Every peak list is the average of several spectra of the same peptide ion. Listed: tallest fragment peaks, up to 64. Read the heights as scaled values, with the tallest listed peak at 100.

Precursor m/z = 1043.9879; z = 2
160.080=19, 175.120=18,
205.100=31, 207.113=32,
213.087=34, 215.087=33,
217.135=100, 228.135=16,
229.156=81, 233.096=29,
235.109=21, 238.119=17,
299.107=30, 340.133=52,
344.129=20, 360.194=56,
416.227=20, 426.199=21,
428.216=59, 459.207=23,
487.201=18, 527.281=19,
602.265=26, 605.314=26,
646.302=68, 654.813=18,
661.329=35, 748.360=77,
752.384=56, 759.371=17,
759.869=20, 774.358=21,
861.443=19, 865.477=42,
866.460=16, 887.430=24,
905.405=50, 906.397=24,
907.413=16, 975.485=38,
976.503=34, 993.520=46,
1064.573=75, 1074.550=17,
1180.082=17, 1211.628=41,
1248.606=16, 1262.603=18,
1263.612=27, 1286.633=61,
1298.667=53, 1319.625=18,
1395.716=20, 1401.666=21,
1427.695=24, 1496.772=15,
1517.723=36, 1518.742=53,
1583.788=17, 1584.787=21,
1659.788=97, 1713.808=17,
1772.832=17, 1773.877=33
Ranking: {"GN[+0.9840]AAPGTPTGPFIMQPEGMGR": "very likely"}
Modified residues: deamidation on N2
Calculated monoisotopic mass: 2085.9612 Da
Peak annotations:
160.080=19 [unassigned], 175.120=18 [y1],
205.100=31 [unassigned], 207.113=32 [unassigned],
213.087=34 [unassigned], 215.087=33 [unassigned],
217.135=100 [unassigned], 228.135=16 [unassigned],
229.156=81 [unassigned], 233.096=29 [unassigned],
235.109=21 [unassigned], 238.119=17 [unassigned],
299.107=30 [unassigned], 340.133=52 [unassigned],
344.129=20 [unassigned], 360.194=56 [unassigned],
416.227=20 [unassigned], 426.199=21 [unassigned],
428.216=59 [unassigned], 459.207=23 [unassigned],
487.201=18 [unassigned], 527.281=19 [unassigned],
602.265=26 [unassigned], 605.314=26 [unassigned],
646.302=68 [y6], 654.813=18 [unassigned],
661.329=35 [unassigned], 748.360=77 [unassigned],
752.384=56 [unassigned], 759.371=17 [y14++],
759.869=20 [y14++ isotope], 774.358=21 [y7],
861.443=19 [unassigned], 865.477=42 [unassigned],
866.460=16 [unassigned], 887.430=24 [unassigned],
905.405=50 [y8], 906.397=24 [y8 isotope],
907.413=16 [y8 2nd isotope], 975.485=38 [unassigned],
976.503=34 [unassigned], 993.520=46 [unassigned],
1064.573=75 [unassigned], 1074.550=17 [unassigned],
1180.082=17 [unassigned], 1211.628=41 [unassigned],
1248.606=16 [unassigned], 1262.603=18 [y11],
1263.612=27 [y11 isotope], 1286.633=61 [unassigned],
1298.667=53 [unassigned], 1319.625=18 [y12],
1395.716=20 [unassigned], 1401.666=21 [unassigned],
1427.695=24 [unassigned], 1496.772=15 [unassigned],
1517.723=36 [y14], 1518.742=53 [y14 isotope],
1583.788=17 [unassigned], 1584.787=21 [unassigned],
1659.788=97 [unassigned], 1713.808=17 [unassigned],
1772.832=17 [y17], 1773.877=33 [unassigned]

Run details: Source species: Escherichia coli. Fragmentation was done with HCD.